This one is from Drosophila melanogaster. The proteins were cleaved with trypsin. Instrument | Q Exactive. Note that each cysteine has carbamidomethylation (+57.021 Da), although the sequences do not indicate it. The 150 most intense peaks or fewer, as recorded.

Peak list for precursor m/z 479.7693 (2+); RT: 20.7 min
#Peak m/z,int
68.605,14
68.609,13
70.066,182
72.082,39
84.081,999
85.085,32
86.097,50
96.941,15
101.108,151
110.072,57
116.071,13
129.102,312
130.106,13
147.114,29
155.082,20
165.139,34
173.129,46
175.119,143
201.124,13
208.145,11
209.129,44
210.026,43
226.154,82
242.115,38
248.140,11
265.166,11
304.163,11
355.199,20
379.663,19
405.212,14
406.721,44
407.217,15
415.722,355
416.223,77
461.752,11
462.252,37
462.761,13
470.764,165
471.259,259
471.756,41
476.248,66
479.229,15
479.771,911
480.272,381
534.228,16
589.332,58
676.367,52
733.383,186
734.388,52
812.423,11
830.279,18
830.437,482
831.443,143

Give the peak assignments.
70.066 = imm P, 84.081 = imm K-NH3, 85.085 = imm K-NH3 13C, 86.097 = imm L/I, 101.108 = a1+, 155.082 = internal PG, 173.129 = internal SI-CO, 175.119 = y1+, 201.124 = internal SI, 208.145 = b2-H2O+, 209.129 = b2-NH3+, 226.154 = b2+, 242.115 = internal PGS, 265.166 = b3-H2O+, 304.163 = y2+, 355.199 = internal PGSI, 405.212 = y3+, 406.721 = y8-H2O++, 407.217 = y8-NH3++, 415.722 = y8++, 416.223 = y8++ 13C, 470.764 = precursor-H2O++, 471.259 = precursor-NH3++, 476.248 = y4+, 479.771 = precursor++, 480.272 = precursor++ 13C, 589.332 = y5+, 676.367 = y6+, 733.383 = y7+, 734.388 = y7+ 13C, 812.423 = y8-H2O+, 830.437 = y8+, 831.443 = y8+ 13C

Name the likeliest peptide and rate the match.
KPGSIATER
P(correct): 0.99